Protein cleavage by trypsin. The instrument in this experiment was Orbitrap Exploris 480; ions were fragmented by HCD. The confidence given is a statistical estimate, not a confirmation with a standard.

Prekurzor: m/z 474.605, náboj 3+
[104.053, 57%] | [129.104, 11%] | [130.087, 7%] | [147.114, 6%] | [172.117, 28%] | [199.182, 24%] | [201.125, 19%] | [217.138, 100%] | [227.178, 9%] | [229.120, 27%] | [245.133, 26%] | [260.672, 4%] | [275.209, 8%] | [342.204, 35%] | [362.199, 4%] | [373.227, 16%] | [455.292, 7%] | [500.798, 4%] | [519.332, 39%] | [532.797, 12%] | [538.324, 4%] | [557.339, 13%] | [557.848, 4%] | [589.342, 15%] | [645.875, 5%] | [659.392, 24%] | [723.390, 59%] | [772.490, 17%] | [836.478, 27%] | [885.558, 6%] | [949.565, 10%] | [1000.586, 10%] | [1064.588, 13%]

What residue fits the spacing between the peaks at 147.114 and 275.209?
gap=128.095; residue=lysine (K); residue mass=128.095

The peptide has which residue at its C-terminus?
Lysine, written K.

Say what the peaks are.
104.053: imm. M, 129.104: y1-H2O, 130.087: y1-NH3, 147.114: y1, 199.182: internal LL-CO, 201.125: internal LD-CO, 217.138: a2, 227.178: internal LL, 229.120: internal LD, 245.133: b2, 275.209: y2, 342.204: internal LLD, 362.199: y6^2, 373.227: internal PFK, 455.292: internal LLDL, 500.798: y9-CH4SO^2, 519.332: y4, 532.797: y9^2, 557.339: y10-CH4SO^2, 589.342: y10^2, 645.875: y11^2, 659.392: y6-CH4SO, 723.390: y6, 836.478: y7, 885.558: y8-CH4SO, 949.565: y8, 1000.586: y9-CH4SO, 1064.588: y9

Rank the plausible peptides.
MLLDLLGM[Oxidation]PFKK, probability 0.99